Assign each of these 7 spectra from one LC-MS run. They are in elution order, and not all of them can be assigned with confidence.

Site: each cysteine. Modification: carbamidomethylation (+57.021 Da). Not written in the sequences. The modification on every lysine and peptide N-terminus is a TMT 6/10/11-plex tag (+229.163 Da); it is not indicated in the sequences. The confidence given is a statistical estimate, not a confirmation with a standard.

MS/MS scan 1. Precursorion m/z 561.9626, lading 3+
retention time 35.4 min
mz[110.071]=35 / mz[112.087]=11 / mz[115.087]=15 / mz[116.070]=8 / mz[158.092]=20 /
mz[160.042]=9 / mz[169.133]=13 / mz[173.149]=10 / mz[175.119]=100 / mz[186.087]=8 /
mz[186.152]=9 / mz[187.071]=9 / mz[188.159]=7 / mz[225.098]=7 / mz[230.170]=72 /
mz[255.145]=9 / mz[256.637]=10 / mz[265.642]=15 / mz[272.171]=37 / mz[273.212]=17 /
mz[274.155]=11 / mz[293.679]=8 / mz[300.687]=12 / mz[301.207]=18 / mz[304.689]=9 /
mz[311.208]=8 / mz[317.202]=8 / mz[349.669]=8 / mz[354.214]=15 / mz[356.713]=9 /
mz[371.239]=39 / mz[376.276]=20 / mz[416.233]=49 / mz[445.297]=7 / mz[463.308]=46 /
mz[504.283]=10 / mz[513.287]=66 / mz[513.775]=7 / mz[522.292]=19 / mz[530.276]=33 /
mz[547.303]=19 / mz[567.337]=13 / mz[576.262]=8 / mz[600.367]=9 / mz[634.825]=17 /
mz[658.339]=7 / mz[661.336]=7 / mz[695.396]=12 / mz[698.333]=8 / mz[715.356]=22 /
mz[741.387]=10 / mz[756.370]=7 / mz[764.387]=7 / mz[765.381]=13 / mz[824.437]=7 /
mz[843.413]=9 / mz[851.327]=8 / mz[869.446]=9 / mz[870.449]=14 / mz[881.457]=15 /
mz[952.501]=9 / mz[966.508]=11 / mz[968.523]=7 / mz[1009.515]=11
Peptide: ADNQGAGEQGRPVR
Probability correct: 0.99
Mass error: +0.5 ppm
What each peak is: {"Imm-R-NH3": 112.087, "y1-NH3": 158.092, "y1": 175.119, "int QG": 186.087, "int GE": 187.071, "whole tag": 230.170, "a1": 273.212, "b1": 301.207, "y3-NH3": 354.214, "y6 2+": 356.713, "y3": 371.239, "b2": 416.233, "y10 2+": 513.775, "b3": 530.276, "y5-NH3": 567.337, "y12 2+": 634.825, "b4": 658.339, "y6-NH3": 695.396, "b5-NH3": 698.333, "b5": 715.356, "y7-NH3": 824.437, "b7": 843.413, "y8-NH3": 881.457, "y9-NH3": 952.501, "y10-NH3": 1009.515}

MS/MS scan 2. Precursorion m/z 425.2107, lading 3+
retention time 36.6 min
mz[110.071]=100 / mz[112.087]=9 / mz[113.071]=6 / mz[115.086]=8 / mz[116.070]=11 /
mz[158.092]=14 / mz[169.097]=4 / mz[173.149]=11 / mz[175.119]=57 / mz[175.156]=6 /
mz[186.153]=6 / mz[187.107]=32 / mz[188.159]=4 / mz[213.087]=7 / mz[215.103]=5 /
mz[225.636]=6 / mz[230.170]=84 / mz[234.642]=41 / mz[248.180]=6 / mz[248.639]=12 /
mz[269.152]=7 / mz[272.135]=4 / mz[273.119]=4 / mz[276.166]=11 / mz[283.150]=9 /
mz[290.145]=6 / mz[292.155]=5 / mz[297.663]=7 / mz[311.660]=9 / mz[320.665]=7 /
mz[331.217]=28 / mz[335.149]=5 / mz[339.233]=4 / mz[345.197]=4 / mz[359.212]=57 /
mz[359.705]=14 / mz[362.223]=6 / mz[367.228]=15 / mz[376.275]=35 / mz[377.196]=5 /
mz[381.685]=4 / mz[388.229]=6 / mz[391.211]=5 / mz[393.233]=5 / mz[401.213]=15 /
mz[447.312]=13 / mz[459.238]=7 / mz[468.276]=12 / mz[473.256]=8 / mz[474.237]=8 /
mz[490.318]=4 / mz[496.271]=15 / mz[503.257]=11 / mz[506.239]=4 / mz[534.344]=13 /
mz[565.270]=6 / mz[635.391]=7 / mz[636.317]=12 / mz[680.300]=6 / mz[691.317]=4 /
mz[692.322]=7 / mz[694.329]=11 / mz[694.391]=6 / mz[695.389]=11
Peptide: EHSGMNVN[+0.9840]R
Probability correct: 0.65
Other possibilities: EHSGMN[+0.9840]VNR, 0.35
The site of the modification is ambiguous.
What each peak is under the best match: {"Imm-H": 110.071, "Imm-R-NH3": 112.087, "y1-NH3": 158.092, "y1": 175.119, "whole tag": 230.170, "b2 2+": 248.639, "y2-H2O": 272.135, "y2-NH3": 273.119, "b3-H2O 2+": 283.150, "y2": 290.145, "b3 2+": 292.155, "b4-H2O 2+": 311.660, "b4 2+": 320.665, "a1": 331.217, "b1": 359.212, "a2": 468.276, "b2": 496.271, "y4": 503.257, "y6": 691.317}

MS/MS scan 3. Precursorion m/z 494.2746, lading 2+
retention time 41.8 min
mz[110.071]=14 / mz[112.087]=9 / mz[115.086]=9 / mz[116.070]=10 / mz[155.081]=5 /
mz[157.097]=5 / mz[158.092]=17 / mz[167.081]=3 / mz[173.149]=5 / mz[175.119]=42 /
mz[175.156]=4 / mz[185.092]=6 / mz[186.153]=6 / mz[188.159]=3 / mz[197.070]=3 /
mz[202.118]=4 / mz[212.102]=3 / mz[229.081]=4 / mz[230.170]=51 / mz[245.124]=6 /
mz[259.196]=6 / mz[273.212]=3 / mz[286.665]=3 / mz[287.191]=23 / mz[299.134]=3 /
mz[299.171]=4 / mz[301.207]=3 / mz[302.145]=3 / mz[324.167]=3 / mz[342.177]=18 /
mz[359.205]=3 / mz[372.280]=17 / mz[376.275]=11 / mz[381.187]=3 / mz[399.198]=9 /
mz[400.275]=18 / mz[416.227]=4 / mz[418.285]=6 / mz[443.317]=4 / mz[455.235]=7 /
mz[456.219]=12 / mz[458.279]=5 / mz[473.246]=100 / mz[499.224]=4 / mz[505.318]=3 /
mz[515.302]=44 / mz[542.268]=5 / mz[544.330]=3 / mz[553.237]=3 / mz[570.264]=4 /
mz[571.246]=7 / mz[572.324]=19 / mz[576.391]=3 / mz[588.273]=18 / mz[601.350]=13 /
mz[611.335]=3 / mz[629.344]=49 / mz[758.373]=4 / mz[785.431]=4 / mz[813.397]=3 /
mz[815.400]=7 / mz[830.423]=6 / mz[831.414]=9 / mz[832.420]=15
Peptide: GIN[+0.9840]GGPSR
Probability correct: 0.99
Mass error: -0.2 ppm
What each peak is: {"Imm-R-NH3": 112.087, "int GP": 155.081, "int PS-CO": 157.097, "y1-NH3": 158.092, "int PS-H2O": 167.081, "y1": 175.119, "int PS": 185.092, "int GGP": 212.102, "whole tag": 230.170, "y2-NH3": 245.124, "a1": 259.196, "b1": 287.191, "int GGPS": 299.134, "y3-NH3": 342.177, "y3": 359.205, "a2": 372.280, "y4-NH3": 399.198, "b2": 400.275, "y4": 416.227, "y5-H2O": 455.235, "y5-NH3": 456.219, "y5": 473.246, "b3": 515.302, "a4": 544.330, "y6-H2O": 570.264, "y6-NH3": 571.246, "b4": 572.324, "y6": 588.273, "a5": 601.350, "b5-H2O": 611.335, "b5": 629.344}

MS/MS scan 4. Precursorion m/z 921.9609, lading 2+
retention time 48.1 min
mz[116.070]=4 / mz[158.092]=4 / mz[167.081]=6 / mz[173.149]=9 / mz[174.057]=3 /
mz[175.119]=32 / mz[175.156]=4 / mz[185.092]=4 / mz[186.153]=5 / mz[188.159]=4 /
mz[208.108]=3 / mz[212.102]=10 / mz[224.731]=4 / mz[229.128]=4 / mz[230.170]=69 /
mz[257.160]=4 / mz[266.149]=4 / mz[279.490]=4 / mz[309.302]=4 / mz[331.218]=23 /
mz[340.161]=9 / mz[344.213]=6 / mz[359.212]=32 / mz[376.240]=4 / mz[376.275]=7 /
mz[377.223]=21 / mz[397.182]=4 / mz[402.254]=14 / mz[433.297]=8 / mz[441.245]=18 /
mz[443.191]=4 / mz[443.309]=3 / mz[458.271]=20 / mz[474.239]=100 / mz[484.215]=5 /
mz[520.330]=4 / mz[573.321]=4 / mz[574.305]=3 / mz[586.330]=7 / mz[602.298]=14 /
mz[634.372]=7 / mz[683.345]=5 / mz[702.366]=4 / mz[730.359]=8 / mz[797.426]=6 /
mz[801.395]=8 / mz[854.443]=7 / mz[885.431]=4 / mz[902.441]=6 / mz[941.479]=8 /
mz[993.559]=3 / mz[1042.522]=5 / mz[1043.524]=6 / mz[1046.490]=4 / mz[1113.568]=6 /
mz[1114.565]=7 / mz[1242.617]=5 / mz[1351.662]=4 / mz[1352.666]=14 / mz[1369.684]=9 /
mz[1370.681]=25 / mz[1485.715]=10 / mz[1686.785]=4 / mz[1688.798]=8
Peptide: EN[+0.9840]QQATSGPNQPSVR
Probability correct: 0.99
Mass error: +0.1 ppm
What each peak is: {"y1-NH3": 158.092, "int PS-H2O": 167.081, "y1": 175.119, "int PS": 185.092, "int PN": 212.102, "whole tag": 230.170, "y2-NH3": 257.160, "a1": 331.218, "int PNQ": 340.161, "b1": 359.212, "int GPNQ": 397.182, "y4-NH3": 441.245, "int N[+0.9840]QQA": 443.191, "y4": 458.271, "b2": 474.239, "a3": 574.305, "y5": 586.330, "b3": 602.298, "y6-NH3": 683.345, "a4": 702.366, "b4": 730.359, "y7": 797.426, "b5": 801.395, "y8": 854.443, "b6": 902.441, "y9": 941.479, "y10": 1042.522, "y10 M+1": 1043.524, "b8": 1046.490, "y11": 1113.568, "y11 M+1": 1114.565, "y13-H2O": 1351.662, "y13-NH3": 1352.666, "y13": 1369.684}

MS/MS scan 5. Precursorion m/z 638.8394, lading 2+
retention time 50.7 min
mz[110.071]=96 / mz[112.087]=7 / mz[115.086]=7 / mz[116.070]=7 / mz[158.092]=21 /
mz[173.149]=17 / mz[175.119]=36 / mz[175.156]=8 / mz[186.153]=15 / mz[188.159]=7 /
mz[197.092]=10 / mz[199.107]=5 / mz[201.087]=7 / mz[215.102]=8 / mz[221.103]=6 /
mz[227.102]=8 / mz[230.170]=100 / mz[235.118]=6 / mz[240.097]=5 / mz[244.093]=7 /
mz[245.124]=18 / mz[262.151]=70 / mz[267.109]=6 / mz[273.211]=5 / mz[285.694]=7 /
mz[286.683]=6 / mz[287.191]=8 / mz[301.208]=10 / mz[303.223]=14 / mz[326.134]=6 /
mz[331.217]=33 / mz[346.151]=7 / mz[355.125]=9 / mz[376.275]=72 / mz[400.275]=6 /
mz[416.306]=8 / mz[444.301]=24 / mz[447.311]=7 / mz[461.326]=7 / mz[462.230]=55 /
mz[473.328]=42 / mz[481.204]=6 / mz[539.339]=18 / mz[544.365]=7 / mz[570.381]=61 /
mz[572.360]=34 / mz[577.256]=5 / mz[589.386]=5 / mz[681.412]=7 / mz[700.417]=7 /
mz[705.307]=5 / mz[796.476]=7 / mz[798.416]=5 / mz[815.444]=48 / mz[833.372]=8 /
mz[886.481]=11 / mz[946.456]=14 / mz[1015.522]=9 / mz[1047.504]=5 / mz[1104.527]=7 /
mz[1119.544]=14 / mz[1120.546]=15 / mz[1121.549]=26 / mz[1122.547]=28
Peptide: TLQQN[+0.9840]AESR
Probability correct: 0.99
Mass error: +1.6 ppm
What each peak is: {"Imm-R-NH3": 112.087, "y1-NH3": 158.092, "y1": 175.119, "whole tag": 230.170, "y2-NH3": 245.124, "y2": 262.151, "a1": 303.223, "b1": 331.217, "a2": 416.306, "b2": 444.301, "y4": 462.230, "a3": 544.365, "b3": 572.360, "y5": 577.256, "b4": 700.417, "b5-NH3": 798.416, "b5": 815.444, "y7": 833.372, "b6": 886.481, "y8": 946.456, "b7": 1015.522}

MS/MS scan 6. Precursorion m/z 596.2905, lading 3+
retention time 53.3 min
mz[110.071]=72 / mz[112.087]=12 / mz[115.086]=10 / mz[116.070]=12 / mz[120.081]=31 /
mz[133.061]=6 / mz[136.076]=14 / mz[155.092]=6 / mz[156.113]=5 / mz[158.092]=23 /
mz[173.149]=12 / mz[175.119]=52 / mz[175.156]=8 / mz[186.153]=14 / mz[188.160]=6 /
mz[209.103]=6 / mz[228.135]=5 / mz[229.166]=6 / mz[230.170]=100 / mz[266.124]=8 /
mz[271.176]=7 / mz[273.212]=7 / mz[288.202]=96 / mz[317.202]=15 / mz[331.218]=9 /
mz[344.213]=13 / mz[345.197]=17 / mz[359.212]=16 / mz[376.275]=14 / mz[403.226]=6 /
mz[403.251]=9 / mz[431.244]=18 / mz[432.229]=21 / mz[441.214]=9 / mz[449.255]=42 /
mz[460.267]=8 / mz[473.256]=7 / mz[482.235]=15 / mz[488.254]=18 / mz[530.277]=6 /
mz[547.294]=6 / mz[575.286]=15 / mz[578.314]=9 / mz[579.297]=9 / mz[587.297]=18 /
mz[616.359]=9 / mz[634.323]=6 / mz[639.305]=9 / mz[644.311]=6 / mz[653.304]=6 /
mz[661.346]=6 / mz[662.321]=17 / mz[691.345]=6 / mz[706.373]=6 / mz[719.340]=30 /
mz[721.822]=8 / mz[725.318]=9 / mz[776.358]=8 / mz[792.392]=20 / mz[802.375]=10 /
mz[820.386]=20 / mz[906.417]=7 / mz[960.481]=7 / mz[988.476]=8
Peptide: EESSGTPAHQMN[+0.9840]LR
Probability correct: 0.98
Mass error: -1.2 ppm
What each peak is: {"Imm-H": 110.071, "Imm-R-NH3": 112.087, "y1-NH3": 158.092, "y1": 175.119, "int AH": 209.103, "whole tag": 230.170, "int HQ": 266.124, "y2-NH3": 271.176, "y2": 288.202, "a1": 331.218, "b1": 359.212, "y3": 403.226, "b2": 488.254, "a3": 547.294, "b3": 575.286, "a4": 634.323, "b4-H2O": 644.311, "b4": 662.321, "a5": 691.345, "b5": 719.340, "a6": 792.392, "b6-H2O": 802.375, "b6": 820.386, "a8": 960.481, "b8": 988.476}

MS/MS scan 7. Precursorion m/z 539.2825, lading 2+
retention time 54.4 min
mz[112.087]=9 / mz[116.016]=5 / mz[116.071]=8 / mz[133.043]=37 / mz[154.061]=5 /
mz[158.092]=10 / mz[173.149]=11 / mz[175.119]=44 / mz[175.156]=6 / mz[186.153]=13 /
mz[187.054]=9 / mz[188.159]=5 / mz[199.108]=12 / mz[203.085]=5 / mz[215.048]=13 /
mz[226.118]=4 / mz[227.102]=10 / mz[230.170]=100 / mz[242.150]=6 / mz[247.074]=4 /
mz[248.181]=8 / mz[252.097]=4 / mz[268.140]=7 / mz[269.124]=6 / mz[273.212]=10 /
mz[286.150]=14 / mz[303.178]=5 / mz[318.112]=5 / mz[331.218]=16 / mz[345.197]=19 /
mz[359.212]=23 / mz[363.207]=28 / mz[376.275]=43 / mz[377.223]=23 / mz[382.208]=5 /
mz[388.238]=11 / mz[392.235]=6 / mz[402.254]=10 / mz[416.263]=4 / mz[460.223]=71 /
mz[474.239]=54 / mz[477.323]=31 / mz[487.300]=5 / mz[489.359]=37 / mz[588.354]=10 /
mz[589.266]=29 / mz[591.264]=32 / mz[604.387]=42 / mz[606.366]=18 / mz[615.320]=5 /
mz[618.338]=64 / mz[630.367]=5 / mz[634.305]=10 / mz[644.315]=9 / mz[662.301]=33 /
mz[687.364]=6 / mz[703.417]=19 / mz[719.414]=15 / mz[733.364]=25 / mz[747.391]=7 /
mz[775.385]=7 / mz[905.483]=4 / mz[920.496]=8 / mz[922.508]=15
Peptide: DN[+0.9840]MALQR
Probability correct: 0.99
Mass error: +1.6 ppm
What each peak is: {"Imm-R-NH3": 112.087, "y1-NH3": 158.092, "y1": 175.119, "whole tag": 230.170, "y2-NH3": 286.150, "y2": 303.178, "int N[+0.9840]MA": 318.112, "b1": 345.197, "y3": 416.263, "b2": 460.223, "y4": 487.300, "b3": 591.264, "y5": 618.338, "a4": 634.305, "b4": 662.301, "y6": 733.364, "a5": 747.391, "b5": 775.385}

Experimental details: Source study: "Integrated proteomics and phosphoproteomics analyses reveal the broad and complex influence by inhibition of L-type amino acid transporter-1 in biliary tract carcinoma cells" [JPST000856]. Species: Homo sapiens. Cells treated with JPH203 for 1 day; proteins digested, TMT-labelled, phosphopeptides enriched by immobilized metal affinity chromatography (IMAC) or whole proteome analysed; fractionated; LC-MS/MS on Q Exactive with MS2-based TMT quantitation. Proteolysis: trypsin. Acquisition instrument: Q Exactive.